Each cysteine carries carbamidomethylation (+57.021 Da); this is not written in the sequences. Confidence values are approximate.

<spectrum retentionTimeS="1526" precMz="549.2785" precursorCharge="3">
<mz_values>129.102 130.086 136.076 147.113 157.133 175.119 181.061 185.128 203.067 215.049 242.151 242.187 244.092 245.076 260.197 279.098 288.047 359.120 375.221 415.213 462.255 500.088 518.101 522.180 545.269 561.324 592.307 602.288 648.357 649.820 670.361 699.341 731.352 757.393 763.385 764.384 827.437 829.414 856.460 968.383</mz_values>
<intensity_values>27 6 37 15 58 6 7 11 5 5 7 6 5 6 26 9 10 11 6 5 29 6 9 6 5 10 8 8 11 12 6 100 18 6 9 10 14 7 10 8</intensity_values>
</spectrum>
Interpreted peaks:
175.119 → y1 +R
545.269 → y5
602.288 → y6 +G
699.341 → y7 +P
827.437 → y8 +K
592.307 → y11^2 +ENL
649.820 → y12^2 +D
731.352 → y13^2 +Y
185.128 → b2 +AL
462.255 → y9-NH3^2
157.133 → a2
242.187 → int. LK
244.092 → int. EN
245.076 → int. DE
279.098 → int. YD
359.120 → int. DEN
522.180 → int. YDEN
136.076 → immonium Y
Best hit: ALYDENLKPGPGSER
Est. probability: 0.99
Mods: none; Theoretical neutral mass: 1644.8107 Da; Precursor error: +1.8 ppm; Matched intensity: 63%; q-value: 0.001; Measured neutral mass: 1644.814 Da

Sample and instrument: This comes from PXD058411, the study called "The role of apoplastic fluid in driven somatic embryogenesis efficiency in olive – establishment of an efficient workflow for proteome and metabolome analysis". Material from Olea europaea subsp. europaea was analysed. Conditions of this sample: strain: cultivar Galega vulgar, embryogenic line; material: conditioned culture medium (secretome). Enzyme used for proteolysis: trypsin. Instrument for these spectra: Orbitrap Exploris 240.